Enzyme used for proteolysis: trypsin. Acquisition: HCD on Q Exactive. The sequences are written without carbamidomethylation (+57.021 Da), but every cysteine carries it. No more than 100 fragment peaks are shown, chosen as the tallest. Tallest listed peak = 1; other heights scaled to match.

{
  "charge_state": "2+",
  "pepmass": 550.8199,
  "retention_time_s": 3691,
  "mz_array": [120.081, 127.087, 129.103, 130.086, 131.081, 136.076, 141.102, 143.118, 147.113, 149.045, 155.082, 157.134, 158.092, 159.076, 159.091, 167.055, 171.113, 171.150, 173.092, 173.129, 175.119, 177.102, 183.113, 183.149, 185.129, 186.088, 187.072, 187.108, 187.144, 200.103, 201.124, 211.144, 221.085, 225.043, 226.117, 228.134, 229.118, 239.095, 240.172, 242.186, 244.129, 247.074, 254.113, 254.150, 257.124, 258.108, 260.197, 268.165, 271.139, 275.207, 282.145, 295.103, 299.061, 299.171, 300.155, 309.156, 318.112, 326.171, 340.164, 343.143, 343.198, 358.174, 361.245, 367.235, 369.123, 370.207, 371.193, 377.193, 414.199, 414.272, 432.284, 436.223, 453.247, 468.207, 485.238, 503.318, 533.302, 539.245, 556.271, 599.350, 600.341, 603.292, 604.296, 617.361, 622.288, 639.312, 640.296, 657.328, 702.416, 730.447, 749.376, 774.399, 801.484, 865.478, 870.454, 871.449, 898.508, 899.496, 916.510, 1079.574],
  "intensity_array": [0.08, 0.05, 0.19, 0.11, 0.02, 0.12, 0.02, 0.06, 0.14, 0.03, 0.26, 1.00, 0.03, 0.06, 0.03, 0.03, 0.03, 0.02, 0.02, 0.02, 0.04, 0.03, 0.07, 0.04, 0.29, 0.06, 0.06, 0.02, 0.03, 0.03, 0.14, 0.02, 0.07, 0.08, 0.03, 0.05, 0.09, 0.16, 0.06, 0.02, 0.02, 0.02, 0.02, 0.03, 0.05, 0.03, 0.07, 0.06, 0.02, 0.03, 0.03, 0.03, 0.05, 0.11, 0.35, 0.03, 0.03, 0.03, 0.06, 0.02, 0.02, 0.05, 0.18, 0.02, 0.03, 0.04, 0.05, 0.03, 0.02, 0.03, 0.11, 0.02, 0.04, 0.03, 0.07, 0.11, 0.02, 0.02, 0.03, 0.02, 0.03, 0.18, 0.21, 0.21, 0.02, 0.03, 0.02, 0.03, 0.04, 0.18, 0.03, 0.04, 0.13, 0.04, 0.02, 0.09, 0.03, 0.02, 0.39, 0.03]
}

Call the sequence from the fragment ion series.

The neutral mass calculated from the precursor m/z 550.8199 and charge 2+ is 1099.625 Da.

The y-ion series, read from the C-terminus, with a start of 19.018 (water plus a proton):
y1 147.113: +128.095 = K
y2 260.197: +113.084 = L/I
y3 361.245: +101.048 = T
y4 432.284: +71.039 = A
y5 503.318: +71.034 = A
y6 617.361: +114.043 = N
y7 730.447: +113.086 = L/I
y8 801.484: +71.037 = A
y9 916.510: +115.026 = maybe D
Last y ion to whole peptide (MH+): 184.12 = a gap that could be A + L/I

b ladder, starting at 1.007 for a proton, read from the N-terminus:
b2 185.129: +184.122 = a gap that could be A + L/I
b3 300.155: +115.026 = maybe D
b4 371.193: +71.038 = A

Combined: <gap 184.122><gap 115.026>ALNAATLK. These steps give only the mass of each gap. Read L as L or I.

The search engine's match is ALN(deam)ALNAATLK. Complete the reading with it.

The gap of 184.122 is AL, calculated 184.121.
The gap of 115.026 is N(deam), calculated 115.027.
Calculated mass 1099.624 Da; observed 1099.625 Da.

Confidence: confident
Fragment annotation: 129.103 = y1-H2O, 130.086 = y1-NH3, 147.113 = y1, 155.082 = internal AT-H2O, 157.134 = a2, 158.092 = internal NA-CO, 159.076 = internal N(deam)A-CO, 173.092 = internal AT, 185.129 = b2, 186.088 = internal NA, 187.072 = internal N(deam)A, 201.124 = internal LN(deam)-CO, 226.117 = internal AAT-H2O, 228.134 = internal LN, 229.118 = internal LN(deam), 242.186 = y2-H2O, 244.129 = internal AAT, 257.124 = internal NAA, 260.197 = y2, 282.145 = b3-H2O, 299.171 = internal ALN, 300.155 = b3, 343.198 = a4, 358.174 = internal NAAT, 361.245 = y3, 370.207 = internal ALNA, 371.193 = b4, 414.199 = internal N(deam)ALN, 414.272 = y4-H2O, 432.284 = y4, 503.318 = y5, 599.350 = y6-H2O, 600.341 = y6-NH3, 617.361 = y6, 730.447 = y7, 801.484 = y8, 898.508 = y9-H2O, 916.510 = y9